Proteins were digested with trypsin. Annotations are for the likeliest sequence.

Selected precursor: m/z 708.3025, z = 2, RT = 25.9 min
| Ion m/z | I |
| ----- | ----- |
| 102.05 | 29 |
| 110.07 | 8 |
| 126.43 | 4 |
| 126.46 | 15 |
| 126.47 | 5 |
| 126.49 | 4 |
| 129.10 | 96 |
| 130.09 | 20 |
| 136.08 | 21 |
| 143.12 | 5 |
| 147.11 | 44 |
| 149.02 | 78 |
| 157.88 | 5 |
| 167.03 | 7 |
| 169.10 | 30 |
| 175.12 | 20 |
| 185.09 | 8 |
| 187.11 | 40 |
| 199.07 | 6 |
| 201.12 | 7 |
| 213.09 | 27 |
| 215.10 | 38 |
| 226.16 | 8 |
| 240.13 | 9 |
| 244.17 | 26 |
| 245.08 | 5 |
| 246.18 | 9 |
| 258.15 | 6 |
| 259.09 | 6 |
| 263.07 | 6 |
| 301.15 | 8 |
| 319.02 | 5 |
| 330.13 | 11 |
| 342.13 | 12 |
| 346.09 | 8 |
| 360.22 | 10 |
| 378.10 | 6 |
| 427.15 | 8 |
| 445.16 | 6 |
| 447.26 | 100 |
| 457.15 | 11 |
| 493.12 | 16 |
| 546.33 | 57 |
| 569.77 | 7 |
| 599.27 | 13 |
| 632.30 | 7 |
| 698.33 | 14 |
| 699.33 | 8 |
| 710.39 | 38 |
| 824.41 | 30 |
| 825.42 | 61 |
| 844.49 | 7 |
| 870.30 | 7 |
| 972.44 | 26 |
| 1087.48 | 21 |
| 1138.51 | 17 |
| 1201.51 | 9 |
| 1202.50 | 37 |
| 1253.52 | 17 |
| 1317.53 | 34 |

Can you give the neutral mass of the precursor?
Multiplying (m/z − 1.00728) by 2 gives a neutral mass of 1414.590 Da.

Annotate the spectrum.
147.11 y1; 246.18 y2; 360.22 y3; 447.26 y4; 546.33 y5; 824.41 y7; 1201.51 y10; 215.10 b2; 330.13 b3; 445.16 b4; 870.30 b7; 129.10 y1-H2O; 130.09 y1-NH3; 427.15 b4-H2O; 187.11 a2; 301.15 internal VSN; 346.09 internal DDD; 378.10 internal DDM[+15.9949]; 493.12 internal DDDM[+15.9949]; 136.08 imm Y

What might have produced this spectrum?
1) VDDDM[+15.9949]DYVSNVK (prob. 0.99)

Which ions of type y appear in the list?
y1, y2, y3, y4, y5, y7 and y10.

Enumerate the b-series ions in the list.
b2, b3, b4 and b7.

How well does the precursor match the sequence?
We calculate m/z 708.3034, so the error is -1.3 ppm.

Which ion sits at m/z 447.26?
m/z 447.26, ion y4, the last 4 residues (SNVK), charge 1+.